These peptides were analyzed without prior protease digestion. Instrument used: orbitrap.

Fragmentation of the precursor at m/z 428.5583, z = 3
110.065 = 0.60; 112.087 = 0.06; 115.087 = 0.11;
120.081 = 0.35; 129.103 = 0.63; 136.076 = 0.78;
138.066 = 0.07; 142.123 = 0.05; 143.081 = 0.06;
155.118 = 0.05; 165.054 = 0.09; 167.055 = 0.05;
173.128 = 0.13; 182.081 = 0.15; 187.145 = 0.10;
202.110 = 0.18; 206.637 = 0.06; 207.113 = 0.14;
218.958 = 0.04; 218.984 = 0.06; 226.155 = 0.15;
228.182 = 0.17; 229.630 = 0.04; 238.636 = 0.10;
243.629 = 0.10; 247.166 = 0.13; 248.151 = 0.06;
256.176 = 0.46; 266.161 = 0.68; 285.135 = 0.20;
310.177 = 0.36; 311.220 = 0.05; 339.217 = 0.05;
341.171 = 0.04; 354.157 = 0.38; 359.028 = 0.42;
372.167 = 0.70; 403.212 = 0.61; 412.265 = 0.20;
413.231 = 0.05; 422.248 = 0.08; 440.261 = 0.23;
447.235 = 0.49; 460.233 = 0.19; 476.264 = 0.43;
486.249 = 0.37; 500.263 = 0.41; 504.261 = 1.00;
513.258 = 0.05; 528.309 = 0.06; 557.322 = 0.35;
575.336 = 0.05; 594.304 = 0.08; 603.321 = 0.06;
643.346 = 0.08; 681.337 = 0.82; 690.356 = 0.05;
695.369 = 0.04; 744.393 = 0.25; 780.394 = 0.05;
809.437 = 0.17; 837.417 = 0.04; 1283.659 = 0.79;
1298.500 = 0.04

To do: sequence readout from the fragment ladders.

The precursor m/z of 428.5583 at charge 3+ translates to a neutral mass of 1282.653 Da.

The y ions, taken from the C-terminus, build up from water plus a proton (19.018):
y1 182.081: +163.063 = Y
y2 310.177: +128.096 = K
y3 447.235: +137.058 = H
y4 594.304: +147.069 = F
y5 681.337: +87.033 = S
y6 780.394: +99.057 = V
What is left from the last y ion to MH+: 503.27 = a gap, left open

b ladder, starting at 1.007 for a proton, read from the N-terminus:
b2 256.176: +255.169 = a gap that fits R + V (order open)
b3 403.212: +147.036 = M(+15.99)
b4 504.261: +101.049 = T
b5 603.321: +99.060 = V
b6 690.356: +87.035 = S

So far the sequence reads <gap 255.169>M[Oxidation]TVSFHKY, with masses in place of the unread parts.

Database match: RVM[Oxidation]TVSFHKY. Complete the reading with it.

The gap of 255.169 is RV, calculated 255.170.
The whole peptide comes to 1282.649 Da, against 1282.653 measured.

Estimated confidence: 99%
Ions assigned: 112.087 is imm(R-NH3) | 120.081 is imm(F) | 136.076 is imm(Y) | 182.081 is y1 | 202.110 is b3++ | 228.182 is a2 | 243.629 is b4-H2O++ | 256.176 is b2 | 266.161 is int HK | 285.135 is int FH | 310.177 is y2 | 341.171 is y5++ | 354.157 is int SFH-H2O | 372.167 is int SFH | 403.212 is b3 | 413.231 is int FHK | 440.261 is b4-CH4SO | 447.235 is y3 | 476.264 is a4 | 486.249 is b4-H2O | 500.263 is int SFHK | 504.261 is b4 | 575.336 is a5 | 594.304 is y4 | 603.321 is b5 | 681.337 is y5 | 690.356 is b6 | 780.394 is y6 | 1283.659 is prec